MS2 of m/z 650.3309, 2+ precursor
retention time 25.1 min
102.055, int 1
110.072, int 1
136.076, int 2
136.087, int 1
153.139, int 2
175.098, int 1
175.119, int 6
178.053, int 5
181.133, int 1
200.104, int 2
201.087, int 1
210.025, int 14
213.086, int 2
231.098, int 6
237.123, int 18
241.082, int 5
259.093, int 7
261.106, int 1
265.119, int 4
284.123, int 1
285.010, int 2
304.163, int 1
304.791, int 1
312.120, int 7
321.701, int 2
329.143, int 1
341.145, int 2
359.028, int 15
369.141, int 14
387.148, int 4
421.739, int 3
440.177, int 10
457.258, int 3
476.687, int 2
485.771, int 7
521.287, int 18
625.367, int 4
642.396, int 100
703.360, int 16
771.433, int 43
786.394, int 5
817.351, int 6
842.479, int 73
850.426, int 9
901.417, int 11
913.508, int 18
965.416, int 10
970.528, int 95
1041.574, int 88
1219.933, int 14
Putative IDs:
  EEAGAAEPKLER | 99%
Modified residues: none | Explained intensity: 77% | Backbone bonds with an ion: 8 of 11 | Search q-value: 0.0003 | Protein's organism: Chlamydomonas reinhardtii | Measured neutral mass: 1298.647 Da
Fragment assignments: 175.119 = y1, 304.163 = y2, 642.396 = y5, 771.433 = y6, 842.479 = y7, 421.739 = y7++, 913.508 = y8, 457.258 = y8++, 970.528 = y9, 485.771 = y9++, 1041.574 = y10, 521.287 = y10++, 259.093 = b2, 387.148 = b4, 625.367 = y5-NH3, 241.082 = b2-H2O, 312.120 = b3-H2O, 369.141 = b4-H2O, 440.177 = b5-H2O, 102.055 = a1, 231.098 = a2, 200.104 = int(AGA), 201.087 = int(EA), 329.143 = int(EAGA)

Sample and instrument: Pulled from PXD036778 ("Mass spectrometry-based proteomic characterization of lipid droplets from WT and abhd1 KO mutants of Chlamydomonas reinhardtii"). The sample derives from Chlamydomonas reinhardtii. Sample conditions: material: isolated lipid droplets; treatment: nitrogen starvation; genotype: abhd1-2 knockout. Protease used: trypsin. Measured on Q Exactive HF.